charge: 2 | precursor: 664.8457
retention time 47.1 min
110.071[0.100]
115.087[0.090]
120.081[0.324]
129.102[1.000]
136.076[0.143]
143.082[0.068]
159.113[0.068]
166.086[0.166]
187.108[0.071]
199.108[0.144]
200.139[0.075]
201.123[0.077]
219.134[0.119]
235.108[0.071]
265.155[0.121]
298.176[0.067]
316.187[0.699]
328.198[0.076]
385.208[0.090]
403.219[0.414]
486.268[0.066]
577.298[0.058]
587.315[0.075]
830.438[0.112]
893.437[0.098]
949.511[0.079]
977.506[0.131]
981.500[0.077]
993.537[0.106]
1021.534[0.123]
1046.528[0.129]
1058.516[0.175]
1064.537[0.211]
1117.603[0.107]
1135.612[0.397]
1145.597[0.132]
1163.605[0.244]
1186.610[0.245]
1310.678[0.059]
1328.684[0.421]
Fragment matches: 115.09 is a2, 120.08 is Imm-F, 143.08 is b2, 166.09 is y1, 265.16 is y2, 328.20 is b4, 486.27 is b6, 587.32 is b7, 830.44 is b9, 949.51 is a10, 977.51 is b10, 1046.53 is b11-H2O, 1058.52 is y10, 1064.54 is b11, 1135.61 is a12, 1145.60 is b12-H2O, 1163.61 is b12, 1186.61 is y11, 1328.68 is prec
Peptide candidates: {"AAKGSATKDFSVF": "99%"}
Theoretical neutral mass: 1327.6772 Da
Share of listed intensity explained: 46%
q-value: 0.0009
Protein match: Mitochondrial proton/calcium exchanger protein (LETM1, O95202)
Taxon: Homo sapiens
Precursor neutral mass: 1327.677 Da

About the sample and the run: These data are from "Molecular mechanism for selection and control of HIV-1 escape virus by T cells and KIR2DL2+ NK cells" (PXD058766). Species in the dataset: Homo sapiens and Human immunodeficiency virus 1. Sample conditions: strain: CD4.221-C*12:02; material: B lymphoblastoid cells; treatment: HIV-1 NL4-3 PolV472A infection; genotype: virus Pol V472A mutant; time: 3 days post infection; extract: HLA class I peptides (W6/32 immunoprecipitation); fraction: even fraction pool. The samples were not digested with a protease. The instrument in this experiment was Q Exactive HF.